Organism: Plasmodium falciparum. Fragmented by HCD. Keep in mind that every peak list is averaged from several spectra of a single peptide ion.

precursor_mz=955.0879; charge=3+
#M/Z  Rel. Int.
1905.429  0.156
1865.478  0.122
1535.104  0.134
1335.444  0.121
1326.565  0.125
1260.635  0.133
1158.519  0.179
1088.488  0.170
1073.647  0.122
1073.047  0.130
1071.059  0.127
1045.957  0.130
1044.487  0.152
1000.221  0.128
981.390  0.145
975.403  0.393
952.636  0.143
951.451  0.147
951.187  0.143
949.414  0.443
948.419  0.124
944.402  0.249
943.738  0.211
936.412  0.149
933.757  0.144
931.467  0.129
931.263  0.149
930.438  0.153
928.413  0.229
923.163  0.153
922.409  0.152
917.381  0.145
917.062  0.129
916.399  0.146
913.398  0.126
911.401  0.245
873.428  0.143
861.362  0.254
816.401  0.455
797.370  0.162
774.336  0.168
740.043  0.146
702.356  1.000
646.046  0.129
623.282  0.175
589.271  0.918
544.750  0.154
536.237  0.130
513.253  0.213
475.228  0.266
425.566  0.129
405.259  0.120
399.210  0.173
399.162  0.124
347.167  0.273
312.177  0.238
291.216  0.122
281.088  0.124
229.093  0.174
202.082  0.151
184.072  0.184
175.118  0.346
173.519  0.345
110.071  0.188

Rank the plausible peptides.
- [iTRAQ4plex]-SDQNINNNNSNNTSNLNSNM[Oxidation]NSHR: 99%

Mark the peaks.
110.071 = H immonium, 175.118 = y(1), 184.072 = internal NS-H2O, 202.082 = internal NS, 229.093 = internal NN, 312.177 = y(2), 347.167 = b(2), 399.210 = y(3), 475.228 = b(3), 513.253 = y(4), 536.237 = y(9)-NH3(2+), 544.750 = y(9)(2+), 589.271 = b(4), 702.356 = b(5), 774.336 = y(6), 797.370 = y(7)-CH4SO, 816.401 = b(6), 861.362 = y(7), 911.401 = y(8)-CH4SO, 930.438 = b(7), 933.757 = precursor-CH4SO(3+), 949.414 = precursor-NH3(3+), 975.403 = y(8), 1044.487 = b(8), 1088.488 = y(9), 1158.519 = b(9)

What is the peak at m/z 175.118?
Ion: y(1). m/z: 175.118. Corresponds to the last residue (R), charge 1+.

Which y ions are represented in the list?
y1, y2, y3, y4, y6, y7, y8 and y9.